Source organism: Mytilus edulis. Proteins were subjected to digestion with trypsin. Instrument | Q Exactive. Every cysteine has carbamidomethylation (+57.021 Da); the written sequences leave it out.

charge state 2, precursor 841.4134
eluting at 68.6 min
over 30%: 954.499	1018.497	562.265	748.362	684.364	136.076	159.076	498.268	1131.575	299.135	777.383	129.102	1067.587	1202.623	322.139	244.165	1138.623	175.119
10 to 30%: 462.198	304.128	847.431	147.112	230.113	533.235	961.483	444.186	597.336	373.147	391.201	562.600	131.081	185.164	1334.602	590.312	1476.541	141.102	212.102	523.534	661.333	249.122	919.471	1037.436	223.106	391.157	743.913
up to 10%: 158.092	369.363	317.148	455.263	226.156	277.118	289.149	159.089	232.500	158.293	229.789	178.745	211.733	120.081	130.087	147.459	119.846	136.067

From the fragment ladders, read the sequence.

Neutral mass 1680.812 Da (precursor m/z 841.4134, 2+).

Reading from the C-terminal end, the y series starts at water plus a proton (19.018):
y1 147.112: +128.094 = K
y2 244.165: +97.053 = P
y3 391.201: +147.036 = M(+15.99)
y5 562.265: +171.064 = a gap, perhaps G + N
y6 661.333: +99.068 = V
y7 748.362: +87.029 = S
y8 847.431: +99.069 = V
y9 961.483: +114.052 = N
y10 1018.497: +57.014 = G
y11 1131.575: +113.078 = L/I
y12 1202.623: +71.048 = A
The last y ion falls 479.20 short of MH+, which corresponds to a gap, not read here

b fragments, read from the N-terminus, starting with one proton (1.007):
b2 159.076: +158.069 = a gap, perhaps A + S, or G + T
b3 230.113: +71.037 = A
b4 317.148: +87.035 = S

The complement of y 1202.623 lies 163.06 from b 317.148: Y

Sequence with mass gaps: {158.069}ASYALGNVSV{171.064}M[+15.9949]PK. L is written for L/I.

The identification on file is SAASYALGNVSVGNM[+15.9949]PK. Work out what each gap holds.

158.069 = SA (calculated 158.069)
171.064 = GN (calculated 171.064)
Whole peptide: calculated 1680.814 Da, measured 1680.812.

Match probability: 0.99
Marked peaks:
- y1, 147.112
- y2, 244.165
- y3, 391.201
- y5, 562.265
- y6, 661.333
- y7, 748.362
- y8, 847.431
- y9, 961.483
- y10, 1018.497
- y11, 1131.575
- y12, 1202.623
- b2, 159.076
- b3, 230.113
- b4, 317.148
- y1-H2O, 129.102
- y1-NH3, 130.087
- y2-H2O, 226.156
- y5-CH4SO, 498.268
- y6-CH4SO, 597.336
- y7-CH4SO, 684.364
- y10-CH4SO, 954.499
- y11-CH4SO, 1067.587
- y12-CH4SO, 1138.623
- b3-H2O, 212.102
- b4-H2O, 299.135
- b5-H2O, 462.198
- b6-H2O, 533.235
- a2, 131.081
- a4, 289.149
- internal-ASY-H2O, 304.128
- internal-ASY, 322.139
- immonium Y, 136.076